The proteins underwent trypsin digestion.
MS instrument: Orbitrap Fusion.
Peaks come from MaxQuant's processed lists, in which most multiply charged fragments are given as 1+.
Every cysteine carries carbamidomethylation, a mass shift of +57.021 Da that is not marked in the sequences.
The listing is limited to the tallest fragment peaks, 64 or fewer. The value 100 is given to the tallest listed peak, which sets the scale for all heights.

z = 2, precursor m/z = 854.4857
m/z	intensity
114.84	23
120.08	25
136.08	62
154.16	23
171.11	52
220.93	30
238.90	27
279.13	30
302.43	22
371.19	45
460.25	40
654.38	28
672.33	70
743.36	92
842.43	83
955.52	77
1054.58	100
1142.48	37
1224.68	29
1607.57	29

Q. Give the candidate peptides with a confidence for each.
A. VAAELGLVLVAPDTSPR
Confidence: 99%

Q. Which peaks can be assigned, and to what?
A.
  171.11 b2
  371.19 b4
  460.25 y4
  654.38 b7
  672.33 y6
  743.36 y7
  842.43 y8
  955.52 y9
  1054.58 y10
  1224.68 y12

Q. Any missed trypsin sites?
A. No site was missed.

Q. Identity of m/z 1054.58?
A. For m/z 1054.58, the assignment is y10: the last 10 residues (VLVAPDTSPR), charge 1+.